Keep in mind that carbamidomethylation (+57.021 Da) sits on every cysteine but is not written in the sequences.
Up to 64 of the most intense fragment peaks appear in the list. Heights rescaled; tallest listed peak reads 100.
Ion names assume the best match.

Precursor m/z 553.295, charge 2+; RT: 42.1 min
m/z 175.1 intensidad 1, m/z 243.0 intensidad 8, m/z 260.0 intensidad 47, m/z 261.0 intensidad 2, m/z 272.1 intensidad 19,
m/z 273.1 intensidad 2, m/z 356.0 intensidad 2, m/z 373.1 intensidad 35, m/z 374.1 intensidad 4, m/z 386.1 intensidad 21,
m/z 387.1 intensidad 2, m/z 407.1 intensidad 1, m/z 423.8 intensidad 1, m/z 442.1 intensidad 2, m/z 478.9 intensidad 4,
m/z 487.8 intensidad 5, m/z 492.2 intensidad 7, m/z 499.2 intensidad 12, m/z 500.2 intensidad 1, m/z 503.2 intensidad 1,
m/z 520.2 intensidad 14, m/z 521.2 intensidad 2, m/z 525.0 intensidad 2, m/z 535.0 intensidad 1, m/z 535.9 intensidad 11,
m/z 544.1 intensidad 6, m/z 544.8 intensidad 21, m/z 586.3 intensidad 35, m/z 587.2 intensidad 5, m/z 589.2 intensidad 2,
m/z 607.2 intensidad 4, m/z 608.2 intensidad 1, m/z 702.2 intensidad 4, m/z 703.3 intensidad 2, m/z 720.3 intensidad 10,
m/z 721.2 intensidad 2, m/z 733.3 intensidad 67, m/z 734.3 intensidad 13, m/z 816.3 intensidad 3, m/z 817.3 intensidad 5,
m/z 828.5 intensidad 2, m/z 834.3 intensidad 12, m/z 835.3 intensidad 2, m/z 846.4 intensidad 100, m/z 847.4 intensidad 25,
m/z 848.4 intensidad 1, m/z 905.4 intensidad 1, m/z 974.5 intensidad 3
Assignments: 272.1 (y2), 386.1 (y3), 499.2 (y4), 586.3 (y5), 733.3 (y6), 846.4 (y7), 974.5 (y8), 487.8 (y8²⁺), 260.0 (b2), 373.1 (b3), 520.2 (b4), 607.2 (b5), 720.3 (b6), 834.3 (b7), 243.0 (b2-NH3), 589.2 (b5-H2O), 702.2 (b6-H2O), 816.3 (b7-H2O), 817.3 (b7-NH3), 492.2 (a4), 374.1 (b3 iso1), 387.1 (y3 iso1), 500.2 (y4 iso1), 521.2 (b4 iso1), 587.2 (y5 iso1), 608.2 (b5 iso1), 721.2 (b6 iso1), 734.3 (y6 iso1), 835.3 (b7 iso1), 847.4 (y7 iso1)
Assignment: MQLFSLNPR
Estimated probability: 99%
Molecular formula: C49H80N14O13S
Calculated monoisotopic mass: 1104.5750 Da
Explained intensity: 88%
Backbone bonds with an ion: 7 of 8

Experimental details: Sample conditions: run type: standard; material: synthetic tryptic peptide pool. Run on Orbitrap Fusion ETD, fragmented with CID. MS2 resolution: low (0.5 m/z tolerance). The peptides are synthetic standards.